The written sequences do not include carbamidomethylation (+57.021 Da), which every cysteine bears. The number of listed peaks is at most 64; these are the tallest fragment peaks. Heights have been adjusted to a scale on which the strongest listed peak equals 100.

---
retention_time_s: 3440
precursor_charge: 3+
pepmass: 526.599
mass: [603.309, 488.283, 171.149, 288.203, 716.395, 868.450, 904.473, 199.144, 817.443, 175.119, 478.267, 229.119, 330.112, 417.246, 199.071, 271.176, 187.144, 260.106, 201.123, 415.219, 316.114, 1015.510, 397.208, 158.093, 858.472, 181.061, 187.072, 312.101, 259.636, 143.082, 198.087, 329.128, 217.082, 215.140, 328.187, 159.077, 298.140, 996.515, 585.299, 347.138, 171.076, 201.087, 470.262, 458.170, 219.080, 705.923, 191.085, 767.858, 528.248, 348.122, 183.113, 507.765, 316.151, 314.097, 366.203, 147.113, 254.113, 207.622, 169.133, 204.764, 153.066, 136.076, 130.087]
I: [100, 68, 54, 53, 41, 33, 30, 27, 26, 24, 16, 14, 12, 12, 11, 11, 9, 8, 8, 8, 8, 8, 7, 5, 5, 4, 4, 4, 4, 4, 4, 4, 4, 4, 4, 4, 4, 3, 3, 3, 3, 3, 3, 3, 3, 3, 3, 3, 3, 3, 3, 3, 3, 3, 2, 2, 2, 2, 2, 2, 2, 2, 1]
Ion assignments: y1 175.119, y2 288.203, y3 417.246, y4 488.283, y5 603.309, y6 716.395, y7 817.443, y8 904.473, b2 199.144, b3 328.187, b4 415.219, y1-17 158.093, y2-17 271.176, y5-18 585.299, y9-17 1015.510, y9-18^2+ 507.765, b4-18 397.208, b5-18 528.248, a2 171.149, int DA-28 159.077, int DA 187.072, int TL-28 187.144, int SM-28 191.085, int ES-18 199.071, int AE 201.087, int VE-28 201.123, int TL 215.140, int ES 217.082, int SM 219.080, int VE 229.119, int MQ 260.106, int VES-18 298.140, int DAE 316.114, int VES 316.151, int SMQ-18 329.128, int ESM-18 330.112, int SMQ 347.138, int ESM 348.122
Possible peptides: {"VVESMQSTLDAEIR": "99%"}
Modified residues: none; Intensity explained: 84%; Backbone bonds with an ion: 11 of 13; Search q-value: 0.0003; Measured neutral mass: 1576.775 Da

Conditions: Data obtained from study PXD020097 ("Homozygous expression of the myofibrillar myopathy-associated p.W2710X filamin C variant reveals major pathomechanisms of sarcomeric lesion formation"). organism=Mus musculus. The sample: material: soleus muscle fiber sarcoplasm, laser-microdissected; extract: tryptic digest. The peptides come from proteins digested with trypsin. The peptides were measured on Q Exactive.